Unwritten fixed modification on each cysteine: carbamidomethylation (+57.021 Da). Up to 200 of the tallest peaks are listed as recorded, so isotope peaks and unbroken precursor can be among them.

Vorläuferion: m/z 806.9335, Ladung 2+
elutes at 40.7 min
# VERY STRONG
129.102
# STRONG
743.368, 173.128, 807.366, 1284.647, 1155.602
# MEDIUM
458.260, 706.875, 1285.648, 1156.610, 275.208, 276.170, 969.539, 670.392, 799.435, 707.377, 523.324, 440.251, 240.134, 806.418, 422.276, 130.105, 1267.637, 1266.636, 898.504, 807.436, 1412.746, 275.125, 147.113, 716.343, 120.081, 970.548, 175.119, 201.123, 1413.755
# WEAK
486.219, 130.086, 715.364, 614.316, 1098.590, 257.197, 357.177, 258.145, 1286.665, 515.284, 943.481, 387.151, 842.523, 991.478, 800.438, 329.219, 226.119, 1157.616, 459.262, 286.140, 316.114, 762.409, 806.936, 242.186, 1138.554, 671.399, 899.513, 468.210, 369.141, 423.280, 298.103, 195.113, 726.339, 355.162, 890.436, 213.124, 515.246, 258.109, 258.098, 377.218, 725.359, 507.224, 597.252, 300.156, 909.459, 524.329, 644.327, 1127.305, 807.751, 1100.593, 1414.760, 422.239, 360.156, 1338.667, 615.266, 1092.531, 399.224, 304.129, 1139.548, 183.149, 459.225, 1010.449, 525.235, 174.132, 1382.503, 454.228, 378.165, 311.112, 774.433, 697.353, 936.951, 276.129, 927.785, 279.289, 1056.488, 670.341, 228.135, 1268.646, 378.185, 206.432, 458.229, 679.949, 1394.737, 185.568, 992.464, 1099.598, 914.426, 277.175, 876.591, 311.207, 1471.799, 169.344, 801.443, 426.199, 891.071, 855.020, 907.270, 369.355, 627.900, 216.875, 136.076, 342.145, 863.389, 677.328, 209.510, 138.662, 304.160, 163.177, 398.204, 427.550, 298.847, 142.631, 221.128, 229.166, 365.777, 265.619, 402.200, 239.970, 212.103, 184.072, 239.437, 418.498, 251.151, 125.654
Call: SLKEGEAVEFTFKK
Conf.: high, 99%
Modified residues: none; Elemental formula: C74H117N17O23; Theoretical neutral mass: 1611.8508 Da; Explained intensity: 66%; Bonds covered: 12 of 13; Source protein: Protein lin-28 homolog A (LIN28A, Q9H9Z2); Protein positions: 86-99; Protein's organism: Homo sapiens; Order not fixed by the main ion series: S1-L2
Marked peaks: y1 147.113, y2 275.208, y3 422.276, y4 523.324, y5 670.392, y6 799.435, y7 898.504, y8 969.539, y9 1098.590, y10 1155.602, y11 1284.647, y12 1412.746, y12++ 706.875, b2 201.123, b3 329.219, b4 458.260, b5 515.284, b6 644.327, b7 715.364, b9 943.481, b12 1338.667, y1-H2O 129.102, y1-NH3 130.086, y2-H2O 257.197, y11-H2O 1266.636, y12-H2O 1394.737, b3-H2O 311.207, b4-H2O 440.251, b7-H2O 697.353, a2 173.128, parent++ 806.936, KE-H2O internal 240.134, LK internal 242.186, GEA internal 258.109, KE internal 258.145, FK internal 276.170, EGE-H2O internal 298.103, EAV internal 300.156, EGE internal 316.114, GEAV internal 357.177, EFT-H2O internal 360.156, TFK internal 377.218, EFT internal 378.165, EGEA internal 387.151, EFTF internal 525.235, imm F 120.081, y1-H2O isotope 130.105, a2 isotope 174.132, FK internal isotope 277.175, y3 isotope 423.280, b4 isotope 459.262, y4 isotope 524.329, y5 isotope 671.399, y12++ isotope 707.377, y6 isotope 800.438, y6 2nd isotope 801.443, parent++ isotope 807.436, y7 isotope 899.513, y8 isotope 970.548, y9 isotope 1099.598, y10 isotope 1156.610, y10 2nd isotope 1157.616, y11-H2O isotope 1267.637, y11-H2O 2nd isotope 1268.646, y11 isotope 1285.648, y12 isotope 1413.755, y12 2nd isotope 1414.760

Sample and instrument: Source species: Homo sapiens. Recorded for this sample: clinical group: histologically normal; time: fetal; material: ovary; extract: basic reversed-phase peptide fractionation; method: basic reversed-phase fractionation, LTQ Orbitrap Elite; fraction: 05. Cleavage enzyme: trypsin. Fragmentation type: HCD.